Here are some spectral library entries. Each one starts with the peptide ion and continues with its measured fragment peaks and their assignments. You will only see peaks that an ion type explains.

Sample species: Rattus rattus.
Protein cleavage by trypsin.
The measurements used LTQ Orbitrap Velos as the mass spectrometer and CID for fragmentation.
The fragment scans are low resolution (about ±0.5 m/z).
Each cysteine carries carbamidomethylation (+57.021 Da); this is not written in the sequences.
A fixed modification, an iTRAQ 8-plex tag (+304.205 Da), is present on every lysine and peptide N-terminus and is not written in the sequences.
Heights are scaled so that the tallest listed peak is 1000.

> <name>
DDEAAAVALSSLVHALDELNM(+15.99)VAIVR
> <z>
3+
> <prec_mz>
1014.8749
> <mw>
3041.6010
Peak m/z	abundance	label
535.2	709	b2+
735.4	272	b4+
806.5	494	b5+
842.4	590	b14++
931.7	329	y8+
934.7	474	b16++
976.5	738	b7+
977.5	531	b7+ M+1
983.5	321	b17-H2O++ or b17-NH3++
1047.6	1000	b8+
1048.6	503	b8+ M+1
1056.8	392	b18++
1060.6	667	y9+
1061.7	551	y9+ M+1
1175.6	750	y10+
1176.7	337	y10+ M+1
1247.7	298	b10+
1288.7	877	y11+
1289.7	657	y11+ M+1
1293.6	291	b22++
1328.6	296	b23++
1359.7	772	y12+
1360.7	558	y12+ M+1
1447.8	245	b12+
1496.9	689	y13+
1497.8	611	y13+ M+1
1546.8	893	b13+
1547.9	479	b13+ M+1
1595.7	272	y14+
//
Assignment confidence: firm

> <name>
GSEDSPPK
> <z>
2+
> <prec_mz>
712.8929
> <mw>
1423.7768
Peak m/z	abundance	label
362.3	159	b1+
431.3	86	b2-H2O+
449.3	92	b2+
451.4	359	y1+
548.3	214	y2+
549.4	58	y2+ M+1
550.3	71	a3+
560.2	65	b3-H2O+
578.3	299	b3+
579.4	82	b3+ M+1
645.5	511	y3+
646.5	121	y3+ M+1
675.4	117	b4-H2O+
732.5	1000	y4+
733.5	251	y4+ M+1
752.4	67	a5+
762.4	261	b5-H2O+
763.4	63	b5-H2O+ M+1
780.4	461	b5+
781.5	134	b5+ M+1
829.6	45	y5-H2O+
847.6	120	y5+
848.6	46	y5+ M+1
859.5	60	b6-H2O+
976.6	46	y6+
1063.6	84	y7+
//
Assignment confidence: firm

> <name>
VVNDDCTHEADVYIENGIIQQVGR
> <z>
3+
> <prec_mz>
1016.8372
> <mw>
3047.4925
Peak m/z	abundance	label
404.3	122	b1+
503.4	56	b2+
587.4	122	y5+
623.5	77	b8++
688.0	303	b9++
700.5	245	y6+
701.5	81	y6+ M+1
723.4	105	b10++
732.5	91	b4+
781.1	1000	b11++
813.5	84	y7+
830.6	573	b12++
847.5	134	b5+
870.6	225	y8+
871.6	120	y8+ M+1
912.2	426	b13++
968.8	120	b14++
984.6	307	y9+
985.6	143	y9+ M+1
1033.3	83	b15++
1096.6	69	y10-NH3+
1108.6	84	b7+
1113.6	424	y10+
1114.6	240	y10+ M+1
1118.7	138	b17++
1175.2	167	b18++
1226.7	302	y11+
1231.8	98	b19++
1295.8	73	b20++
1323.3	65	y23++
1359.8	56	b21++
1372.8	85	y12-NH3+
1373.7	67	y12-NH3+ M+1
1389.7	322	y12+
1390.7	229	y12+ M+1
1409.3	98	b22++
1488.8	96	y13+
1489.7	74	y13+ M+1
1603.8	67	y14+
1604.7	62	y14+ M+1
//
Assignment confidence: firm

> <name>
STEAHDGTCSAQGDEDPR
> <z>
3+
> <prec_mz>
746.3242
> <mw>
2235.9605
Peak m/z	abundance	label
272.2	280	y2+
502.0	22	b7++
622.3	50	b3+
623.5	19	b3+ M+1
688.2	60	y6+
689.2	35	y6+ M+1
693.5	37	b4+
694.6	16	b4+ M+1
702.5	36	b11-H2O++
711.5	44	b11++
775.6	85	b12++
804.2	23	b13++
816.5	21	y7+
830.6	25	b5+
861.6	86	b14++
945.5	41	b6+
974.6	123	y9+ or b16-H2O++
983.7	1000	b16++
//
Assignment confidence: firm

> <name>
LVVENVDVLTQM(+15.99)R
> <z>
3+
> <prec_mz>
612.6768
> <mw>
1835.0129
Peak m/z	abundance	label
322.3	125	y2+
418.4	189	b1+
450.3	372	y3+
479.9	646	b6++
517.4	432	b2+
518.3	64	b2+ M+1
537.5	439	b7++
551.3	1000	y4+
552.2	179	y4+ M+1
616.4	224	b3+
643.6	372	b9++
646.3	174	y5-H2O+
664.4	639	y5+
665.4	190	y5+ M+1
694.1	405	b10++
745.5	239	b4+
746.5	65	b4+ M+1
758.2	113	b11++
763.5	175	y6+
831.8	157	b12++
859.6	312	b5+
860.5	202	b5+ M+1
878.5	465	y7+
879.5	235	y7+ M+1
958.7	123	b6+
1073.7	511	b7+
1074.7	198	b7+ M+1
1172.7	144	b8+
1173.7	71	b8+ M+1
//
Assignment confidence: firm

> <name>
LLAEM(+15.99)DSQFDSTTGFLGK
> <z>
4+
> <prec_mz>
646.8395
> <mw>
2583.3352
Peak m/z	abundance	label
418.4	88	b1+
451.4	153	y1+
508.3	1000	y2+
509.3	137	y2+ M+1
531.4	162	b2+
532.3	43	b2+ M+1
540.9	93	b7++
602.4	97	b3+
621.4	165	y3+
622.4	33	y3+ M+1
678.5	112	b9++
689.0	93	y10++
731.5	81	b4+
768.6	30	y4+
878.5	36	b5+
900.2	262	b14-H2O++
982.7	193	b15++
993.6	28	b6+
//
Assignment confidence: firm